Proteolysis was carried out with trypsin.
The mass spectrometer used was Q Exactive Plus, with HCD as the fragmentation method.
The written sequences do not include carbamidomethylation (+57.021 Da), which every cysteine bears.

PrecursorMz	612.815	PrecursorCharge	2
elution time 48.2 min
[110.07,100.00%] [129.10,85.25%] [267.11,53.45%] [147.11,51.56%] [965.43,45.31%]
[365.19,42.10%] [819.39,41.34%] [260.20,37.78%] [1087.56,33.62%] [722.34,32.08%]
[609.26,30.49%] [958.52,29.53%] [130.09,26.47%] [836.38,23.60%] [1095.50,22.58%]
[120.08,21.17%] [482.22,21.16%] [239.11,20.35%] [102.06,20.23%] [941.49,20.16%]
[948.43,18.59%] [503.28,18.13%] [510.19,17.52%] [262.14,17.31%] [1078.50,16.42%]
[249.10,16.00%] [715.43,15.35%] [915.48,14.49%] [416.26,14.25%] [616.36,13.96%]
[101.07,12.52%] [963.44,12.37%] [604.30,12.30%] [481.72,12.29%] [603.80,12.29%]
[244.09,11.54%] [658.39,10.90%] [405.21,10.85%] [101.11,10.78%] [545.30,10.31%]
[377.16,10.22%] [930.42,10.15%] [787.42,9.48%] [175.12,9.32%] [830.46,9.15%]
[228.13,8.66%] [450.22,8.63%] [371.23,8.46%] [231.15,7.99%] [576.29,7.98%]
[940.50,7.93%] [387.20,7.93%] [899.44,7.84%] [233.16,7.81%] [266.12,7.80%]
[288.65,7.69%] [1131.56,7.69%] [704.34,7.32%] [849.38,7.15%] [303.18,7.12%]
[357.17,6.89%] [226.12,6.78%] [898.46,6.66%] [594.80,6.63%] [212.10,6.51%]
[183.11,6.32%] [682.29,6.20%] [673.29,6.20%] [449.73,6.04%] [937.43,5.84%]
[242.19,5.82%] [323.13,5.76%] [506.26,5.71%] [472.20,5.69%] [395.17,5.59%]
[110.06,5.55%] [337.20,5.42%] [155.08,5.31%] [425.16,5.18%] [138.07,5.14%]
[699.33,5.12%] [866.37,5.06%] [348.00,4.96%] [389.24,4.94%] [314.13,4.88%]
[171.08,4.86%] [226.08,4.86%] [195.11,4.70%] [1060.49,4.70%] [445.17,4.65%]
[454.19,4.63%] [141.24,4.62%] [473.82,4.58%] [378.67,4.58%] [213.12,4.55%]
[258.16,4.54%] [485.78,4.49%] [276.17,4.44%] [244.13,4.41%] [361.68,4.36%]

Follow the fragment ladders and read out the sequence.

Precursor record: m/z 612.815 | charge 2+ | neutral mass 1223.615 Da.

The y ions, taken from the C-terminus, build up from water plus a proton (19.018):
y1 147.11: +128.09 = K
y2 260.20: +113.09 = L/I
y3 389.24: +129.04 = E
y4 503.28: +114.04 = N
y5 616.36: +113.08 = L/I
y6 715.43: +99.07 = V
y7 830.46: +115.03 = D
y8 958.52: +128.06 = Q
y9 1087.56: +129.04 = E
Remainder from the last y ion to MH+: 137.06 = H

The b series goes from the N-terminus, and its starting value is a proton (1.007):
b2 267.11: +266.10 = a gap, perhaps E + H
b3 395.17: +128.06 = Q
b4 510.19: +115.02 = D
b5 609.26: +99.07 = V
b6 722.34: +113.08 = L/I
b7 836.38: +114.04 = N
b8 965.43: +129.05 = E
Final b -> MH+ less water: 241.18 = a gap, perhaps K + L/I

Assigned peptide HEQDVLNELK, theoretical mass 1223.615 Da. Note that the steps do not separate L from I.

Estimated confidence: high
What each peak is: y(1) = 147.11, y(2) = 260.20, y(3) = 389.24, y(4) = 503.28, y(5) = 616.36, y(6) = 715.43, y(7) = 830.46, y(8) = 958.52, y(9) = 1087.56, b(2) = 267.11, b(3) = 395.17, b(4) = 510.19, b(5) = 609.26, b(6) = 722.34, b(6)^2 = 361.68, b(7) = 836.38, b(8) = 965.43, y(1)-18 = 129.10, y(1)-17 = 130.09, y(2)-18 = 242.19, y(3)-18 = 371.23, y(8)-17 = 941.49, b(2)-18 = 249.10, b(3)-18 = 377.16, a(2) = 239.11, p-18^2 = 603.80, p-17^2 = 604.30, int LN = 228.13, int QD = 244.09, int LNE = 357.17, int EQDV = 472.20, immonium Q = 101.07, immonium K = 101.11, immonium E = 102.06, immonium H = 110.07